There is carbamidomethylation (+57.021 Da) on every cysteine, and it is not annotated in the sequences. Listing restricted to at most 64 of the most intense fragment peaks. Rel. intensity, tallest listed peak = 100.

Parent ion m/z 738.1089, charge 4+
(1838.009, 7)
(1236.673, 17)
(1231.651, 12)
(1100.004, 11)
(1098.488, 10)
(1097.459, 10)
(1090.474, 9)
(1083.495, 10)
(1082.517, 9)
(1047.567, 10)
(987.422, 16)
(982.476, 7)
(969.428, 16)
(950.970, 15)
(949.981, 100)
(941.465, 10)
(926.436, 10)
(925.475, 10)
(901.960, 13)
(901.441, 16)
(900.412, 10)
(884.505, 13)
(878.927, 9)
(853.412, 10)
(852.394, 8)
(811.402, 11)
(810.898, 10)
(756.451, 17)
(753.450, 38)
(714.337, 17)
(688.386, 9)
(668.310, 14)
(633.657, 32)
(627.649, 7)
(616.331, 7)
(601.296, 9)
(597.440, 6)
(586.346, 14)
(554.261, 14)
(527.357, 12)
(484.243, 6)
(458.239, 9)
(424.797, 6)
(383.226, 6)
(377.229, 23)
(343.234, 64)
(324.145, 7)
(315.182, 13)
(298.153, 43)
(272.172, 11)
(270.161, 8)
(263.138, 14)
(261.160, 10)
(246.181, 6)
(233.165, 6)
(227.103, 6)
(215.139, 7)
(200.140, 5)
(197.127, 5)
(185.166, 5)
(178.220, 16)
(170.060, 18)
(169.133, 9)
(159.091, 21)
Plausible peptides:
#1 INWHYADSLTQCSHPSAIDPEAIPVK (90%)
Monoisotopic mass: 2948.4127 Da; Precursor error: -2.1 ppm; Intensity explained: 35%; Cleavages seen: 11 of 25; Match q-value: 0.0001; Source protein: Polyamine-transporting ATPase 13A3 (ATP13A3, Q9H7F0); Residues: 787-812; Organism: Homo sapiens; Precursor neutral mass: 2948.406 Da; Residues the ladder does not order: I1-Y5, A6-D7, C12-H14, P15-D19, P20-E21, A22-I23, V25-K26
Peak identities: 246.181 is y2, 343.234 is y3, 527.357 is y5, 753.450 is y7, 377.229 is y7++, 1236.673 is y12, 810.898 is y15++, 925.475 is y17++, 714.337 is b5, 900.412 is b7, 987.422 is b8, 601.296 is b10++, 969.428 is b8-H2O, 1082.517 is b9-H2O, 1083.495 is b9-NH3, 1090.474 is b19-NH3++, 200.140 is a2, 484.243 is int(PSAID), 159.091 is imm W, 811.402 is y15++ iso1
Probable co-eluting peptide: WKPPMIDNPSYQGIWKPR/3 at m/z 738.38, with 272.172 is y2, 315.182 is b2, 586.346 is y4, 756.451 is y6, 982.476 is b8, 1231.651 is y10

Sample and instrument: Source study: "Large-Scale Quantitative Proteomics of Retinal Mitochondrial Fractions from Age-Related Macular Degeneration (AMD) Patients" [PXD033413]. In terms of species, the sample is from Homo sapiens. Conditions of this sample: material: retinal pigment epithelium, organelle-enriched fraction; clinical group: no AMD (Minnesota Grading System stage 1). The sample was digested using trypsin. Mass spectrometer: Orbitrap Fusion Lumos.